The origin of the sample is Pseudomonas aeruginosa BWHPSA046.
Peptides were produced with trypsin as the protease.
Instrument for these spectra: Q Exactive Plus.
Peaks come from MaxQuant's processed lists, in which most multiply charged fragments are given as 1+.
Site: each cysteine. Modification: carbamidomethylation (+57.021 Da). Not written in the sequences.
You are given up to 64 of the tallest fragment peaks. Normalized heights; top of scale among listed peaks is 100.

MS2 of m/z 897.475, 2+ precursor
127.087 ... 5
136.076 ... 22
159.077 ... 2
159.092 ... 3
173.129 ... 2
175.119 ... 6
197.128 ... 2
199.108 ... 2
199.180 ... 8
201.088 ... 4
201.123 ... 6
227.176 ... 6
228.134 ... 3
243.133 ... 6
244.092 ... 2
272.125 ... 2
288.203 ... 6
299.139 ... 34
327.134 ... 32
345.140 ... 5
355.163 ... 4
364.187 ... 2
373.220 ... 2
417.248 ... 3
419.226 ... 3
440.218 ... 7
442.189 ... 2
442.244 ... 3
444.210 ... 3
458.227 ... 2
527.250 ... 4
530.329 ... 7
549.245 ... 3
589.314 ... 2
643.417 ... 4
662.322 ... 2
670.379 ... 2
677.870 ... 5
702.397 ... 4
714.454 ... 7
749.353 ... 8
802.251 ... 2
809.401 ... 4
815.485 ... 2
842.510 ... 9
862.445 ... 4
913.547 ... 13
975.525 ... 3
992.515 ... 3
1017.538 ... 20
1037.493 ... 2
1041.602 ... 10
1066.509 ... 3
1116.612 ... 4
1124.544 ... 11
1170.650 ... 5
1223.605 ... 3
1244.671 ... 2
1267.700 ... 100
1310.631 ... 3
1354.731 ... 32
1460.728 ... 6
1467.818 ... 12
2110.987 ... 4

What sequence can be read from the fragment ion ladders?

Neutral precursor mass: 1792.935 Da, from m/z 897.475 at charge 2+.

y ions in order from the C-terminus, measured from water plus a proton (19.018):
y1 175.119: +156.101 = R
y2 288.203: +113.084 = L/I
y3 417.248: +129.045 = E
y4 530.329: +113.081 = L/I
y5 643.417: +113.088 = L/I
y6 714.454: +71.037 = A
y7 842.510: +128.056 = Q
y8 913.547: +71.037 = A
y9 1041.602: +128.055 = Q
y10 1170.650: +129.048 = E
y11 1267.700: +97.050 = P
y12 1354.731: +87.031 = S
y13 1467.818: +113.087 = L/I
From the last y ion to the whole peptide (MH+): 326.12 = possibly Y + Y

Reading the b ions from the N-terminus, with a proton (1.007) as the start:
b2 327.134: +326.127 = possibly Y + Y
b3 440.218: +113.084 = L/I
b4 527.250: +87.032 = S

These steps get as far as [326.127 Da]LSPEQAQALLELR, leaving the gaps open. L stands for leucine or isoleucine, which have the same mass.

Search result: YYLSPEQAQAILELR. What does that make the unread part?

YY accounts for the 326.127 gap (calc. 326.127).
Calculated mass 1792.936 Da; observed 1792.935 Da.

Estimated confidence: 99%
Peak identities: 175.119 y1 | 288.203 y2 | 417.248 y3 | 530.329 y4 | 643.417 y5 | 714.454 y6 | 842.510 y7 | 913.547 y8 | 1041.602 y9 | 1170.650 y10 | 1267.700 y11 | 1354.731 y12 | 677.870 y12^2+ | 1467.818 y13 | 327.134 b2 | 440.218 b3 | 527.250 b4 | 299.139 a2 | 173.129 LS-CO internal | 199.180 IL-CO internal | 201.123 LS internal | 227.176 IL internal | 243.133 LE internal | 355.163 PEQ internal | 364.187 YLS internal | 136.076 immonium Y